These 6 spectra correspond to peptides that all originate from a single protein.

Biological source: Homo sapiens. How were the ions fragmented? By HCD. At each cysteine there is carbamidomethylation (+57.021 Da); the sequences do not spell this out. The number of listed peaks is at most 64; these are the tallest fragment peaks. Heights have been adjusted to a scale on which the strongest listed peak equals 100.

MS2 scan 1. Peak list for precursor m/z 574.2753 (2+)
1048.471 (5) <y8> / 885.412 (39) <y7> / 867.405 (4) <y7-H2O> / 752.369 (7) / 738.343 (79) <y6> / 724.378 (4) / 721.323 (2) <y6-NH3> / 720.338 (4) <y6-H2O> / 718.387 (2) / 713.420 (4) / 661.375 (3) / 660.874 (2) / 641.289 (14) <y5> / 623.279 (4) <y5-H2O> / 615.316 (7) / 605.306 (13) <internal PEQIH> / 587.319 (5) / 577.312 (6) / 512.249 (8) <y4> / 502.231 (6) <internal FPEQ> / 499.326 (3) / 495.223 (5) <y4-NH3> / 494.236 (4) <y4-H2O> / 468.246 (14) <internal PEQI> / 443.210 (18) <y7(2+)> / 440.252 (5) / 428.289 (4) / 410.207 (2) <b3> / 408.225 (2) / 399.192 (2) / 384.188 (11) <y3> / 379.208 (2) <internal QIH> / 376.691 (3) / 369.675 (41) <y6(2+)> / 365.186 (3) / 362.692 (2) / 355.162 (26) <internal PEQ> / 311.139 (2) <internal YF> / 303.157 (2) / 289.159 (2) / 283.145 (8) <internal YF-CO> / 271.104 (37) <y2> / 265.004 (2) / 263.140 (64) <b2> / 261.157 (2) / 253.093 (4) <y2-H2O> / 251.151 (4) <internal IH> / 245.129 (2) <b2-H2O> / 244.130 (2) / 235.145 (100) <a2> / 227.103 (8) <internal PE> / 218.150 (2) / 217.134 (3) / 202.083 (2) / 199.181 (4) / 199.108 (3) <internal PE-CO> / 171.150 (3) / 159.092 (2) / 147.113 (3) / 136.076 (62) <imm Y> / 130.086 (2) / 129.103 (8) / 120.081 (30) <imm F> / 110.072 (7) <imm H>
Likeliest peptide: VYFPEQIHD
Chance of being right: 99%
Next best: none close

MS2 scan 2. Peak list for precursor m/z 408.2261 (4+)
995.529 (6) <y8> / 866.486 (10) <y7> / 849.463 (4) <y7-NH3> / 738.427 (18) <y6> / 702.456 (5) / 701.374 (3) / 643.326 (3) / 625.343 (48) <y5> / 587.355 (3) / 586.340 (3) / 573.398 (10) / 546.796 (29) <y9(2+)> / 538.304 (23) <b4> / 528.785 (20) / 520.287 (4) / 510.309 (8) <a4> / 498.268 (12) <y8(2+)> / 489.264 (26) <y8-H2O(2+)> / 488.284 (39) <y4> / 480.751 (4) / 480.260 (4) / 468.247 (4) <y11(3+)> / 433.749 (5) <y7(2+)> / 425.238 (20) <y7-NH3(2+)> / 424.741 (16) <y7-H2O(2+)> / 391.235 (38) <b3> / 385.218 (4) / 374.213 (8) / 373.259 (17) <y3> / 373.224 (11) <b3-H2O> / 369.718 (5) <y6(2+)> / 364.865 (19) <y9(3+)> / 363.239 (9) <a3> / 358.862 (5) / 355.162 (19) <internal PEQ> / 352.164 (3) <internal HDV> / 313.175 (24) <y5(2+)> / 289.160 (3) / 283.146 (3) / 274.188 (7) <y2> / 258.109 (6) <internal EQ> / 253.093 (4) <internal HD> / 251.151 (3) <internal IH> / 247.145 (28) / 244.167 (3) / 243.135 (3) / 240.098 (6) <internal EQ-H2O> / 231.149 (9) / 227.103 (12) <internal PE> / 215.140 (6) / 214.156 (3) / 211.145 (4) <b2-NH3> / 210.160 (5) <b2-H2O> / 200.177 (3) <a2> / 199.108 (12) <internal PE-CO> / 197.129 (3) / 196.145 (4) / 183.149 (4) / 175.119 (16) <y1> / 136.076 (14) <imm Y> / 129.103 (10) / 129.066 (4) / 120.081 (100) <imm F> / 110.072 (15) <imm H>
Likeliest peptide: KVYFPEQIHDVVR
Chance of being right: 99%
Next best: none close

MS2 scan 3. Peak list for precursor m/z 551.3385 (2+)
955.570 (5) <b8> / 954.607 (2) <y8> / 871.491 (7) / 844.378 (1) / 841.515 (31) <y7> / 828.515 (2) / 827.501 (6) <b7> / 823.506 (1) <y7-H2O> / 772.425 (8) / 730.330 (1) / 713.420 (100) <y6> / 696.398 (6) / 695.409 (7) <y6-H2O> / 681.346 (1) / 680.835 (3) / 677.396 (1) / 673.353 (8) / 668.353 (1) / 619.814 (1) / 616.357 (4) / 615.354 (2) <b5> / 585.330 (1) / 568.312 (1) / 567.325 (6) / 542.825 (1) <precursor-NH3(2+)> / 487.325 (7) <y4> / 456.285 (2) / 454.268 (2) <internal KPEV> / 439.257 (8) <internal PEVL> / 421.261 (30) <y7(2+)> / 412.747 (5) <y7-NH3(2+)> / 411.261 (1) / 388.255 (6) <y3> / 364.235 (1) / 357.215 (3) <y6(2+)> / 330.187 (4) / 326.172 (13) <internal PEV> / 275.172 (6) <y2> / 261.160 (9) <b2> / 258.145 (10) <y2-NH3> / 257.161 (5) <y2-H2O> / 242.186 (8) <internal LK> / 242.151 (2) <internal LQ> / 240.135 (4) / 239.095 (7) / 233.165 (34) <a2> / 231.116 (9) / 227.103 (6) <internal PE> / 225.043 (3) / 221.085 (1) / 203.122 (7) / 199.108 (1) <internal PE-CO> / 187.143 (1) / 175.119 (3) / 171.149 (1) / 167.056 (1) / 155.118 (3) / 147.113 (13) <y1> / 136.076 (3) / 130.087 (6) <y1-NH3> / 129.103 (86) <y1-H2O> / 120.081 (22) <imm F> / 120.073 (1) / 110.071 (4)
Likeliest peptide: FLKPEVLQK
Chance of being right: 99%
Next best: none close

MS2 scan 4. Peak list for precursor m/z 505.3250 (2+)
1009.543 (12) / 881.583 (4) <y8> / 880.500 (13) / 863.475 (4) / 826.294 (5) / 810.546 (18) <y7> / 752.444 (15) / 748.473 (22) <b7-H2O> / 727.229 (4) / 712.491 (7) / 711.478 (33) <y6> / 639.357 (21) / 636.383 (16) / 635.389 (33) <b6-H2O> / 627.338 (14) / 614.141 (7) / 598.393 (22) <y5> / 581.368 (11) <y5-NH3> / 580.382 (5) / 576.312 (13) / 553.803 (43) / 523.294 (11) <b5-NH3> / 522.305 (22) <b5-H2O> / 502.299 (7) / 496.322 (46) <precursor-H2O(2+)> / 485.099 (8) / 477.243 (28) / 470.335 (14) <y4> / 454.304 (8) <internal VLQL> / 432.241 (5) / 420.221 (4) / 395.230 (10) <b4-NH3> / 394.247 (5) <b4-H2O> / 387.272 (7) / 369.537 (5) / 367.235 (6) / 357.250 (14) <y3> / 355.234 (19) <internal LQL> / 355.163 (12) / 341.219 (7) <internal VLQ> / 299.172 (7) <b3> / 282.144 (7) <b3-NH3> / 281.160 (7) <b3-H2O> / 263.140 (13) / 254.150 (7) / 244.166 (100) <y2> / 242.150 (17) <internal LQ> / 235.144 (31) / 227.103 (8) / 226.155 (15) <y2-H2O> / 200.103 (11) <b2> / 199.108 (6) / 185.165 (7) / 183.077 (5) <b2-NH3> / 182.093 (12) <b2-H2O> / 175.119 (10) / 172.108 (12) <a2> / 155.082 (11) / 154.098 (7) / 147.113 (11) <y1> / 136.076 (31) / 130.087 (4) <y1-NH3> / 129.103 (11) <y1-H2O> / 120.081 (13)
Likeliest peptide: QAVLQLLPK
Chance of being right: 99%
Next best: none close

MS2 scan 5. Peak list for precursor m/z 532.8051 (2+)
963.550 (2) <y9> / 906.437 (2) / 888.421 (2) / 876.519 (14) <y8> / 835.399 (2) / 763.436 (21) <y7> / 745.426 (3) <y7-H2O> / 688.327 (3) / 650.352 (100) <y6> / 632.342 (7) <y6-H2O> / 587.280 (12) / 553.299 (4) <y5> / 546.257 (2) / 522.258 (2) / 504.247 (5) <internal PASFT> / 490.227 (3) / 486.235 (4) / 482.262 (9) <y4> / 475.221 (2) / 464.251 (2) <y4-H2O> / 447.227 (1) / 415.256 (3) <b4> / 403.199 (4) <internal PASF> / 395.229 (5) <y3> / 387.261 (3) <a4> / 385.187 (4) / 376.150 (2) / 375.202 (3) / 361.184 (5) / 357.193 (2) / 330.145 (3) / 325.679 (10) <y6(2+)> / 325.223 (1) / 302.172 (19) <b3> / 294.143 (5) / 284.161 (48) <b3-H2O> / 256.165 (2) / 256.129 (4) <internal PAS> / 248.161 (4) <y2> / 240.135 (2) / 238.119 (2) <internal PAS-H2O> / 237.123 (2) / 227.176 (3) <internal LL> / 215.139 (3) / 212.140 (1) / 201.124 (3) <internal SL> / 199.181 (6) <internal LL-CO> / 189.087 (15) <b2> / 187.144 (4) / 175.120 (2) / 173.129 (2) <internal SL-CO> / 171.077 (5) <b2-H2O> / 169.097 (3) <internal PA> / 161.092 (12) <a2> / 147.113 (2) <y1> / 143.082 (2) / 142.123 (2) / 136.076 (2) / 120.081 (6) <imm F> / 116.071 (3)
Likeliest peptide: TSLLPASFTK
Chance of being right: 99%
Next best: none close

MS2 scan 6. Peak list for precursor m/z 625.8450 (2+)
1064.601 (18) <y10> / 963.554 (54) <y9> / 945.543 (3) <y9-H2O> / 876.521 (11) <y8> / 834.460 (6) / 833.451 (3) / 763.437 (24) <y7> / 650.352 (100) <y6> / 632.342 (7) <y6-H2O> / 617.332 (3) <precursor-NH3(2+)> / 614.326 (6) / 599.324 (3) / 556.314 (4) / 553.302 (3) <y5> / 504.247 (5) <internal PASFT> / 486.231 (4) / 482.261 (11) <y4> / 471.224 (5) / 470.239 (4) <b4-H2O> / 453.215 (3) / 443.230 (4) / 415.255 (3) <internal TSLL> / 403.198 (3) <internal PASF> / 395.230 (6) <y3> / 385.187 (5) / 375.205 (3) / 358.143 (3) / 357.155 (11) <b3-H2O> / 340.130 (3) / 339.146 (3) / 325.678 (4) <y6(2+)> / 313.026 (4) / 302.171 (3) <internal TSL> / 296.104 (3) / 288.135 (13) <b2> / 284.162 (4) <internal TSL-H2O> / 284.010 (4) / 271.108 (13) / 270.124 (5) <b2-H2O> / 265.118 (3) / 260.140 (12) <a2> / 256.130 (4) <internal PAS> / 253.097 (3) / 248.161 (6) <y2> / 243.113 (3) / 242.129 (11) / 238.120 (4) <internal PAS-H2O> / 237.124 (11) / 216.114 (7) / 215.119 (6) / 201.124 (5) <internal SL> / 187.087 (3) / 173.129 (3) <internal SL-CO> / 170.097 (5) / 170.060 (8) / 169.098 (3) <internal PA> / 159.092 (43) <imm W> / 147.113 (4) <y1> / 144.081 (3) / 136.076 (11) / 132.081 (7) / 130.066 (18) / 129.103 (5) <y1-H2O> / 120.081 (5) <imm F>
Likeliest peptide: WTSLLPASFTK
Chance of being right: 99%
Next best: none close

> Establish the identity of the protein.
Neutral cholesterol ester hydrolase 1 (NCEH1, Q6PIU2).

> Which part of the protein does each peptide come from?
KVYFPEQIHDVVR (152-164), VYFPEQIHD (153-161), FLKPEVLQK (169-177), WTSLLPASFTK (288-298), TSLLPASFTK (289-298), QAVLQLLPK (331-339).

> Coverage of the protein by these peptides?
The peptides cover 42 of the 408 residues, i.e. 10%.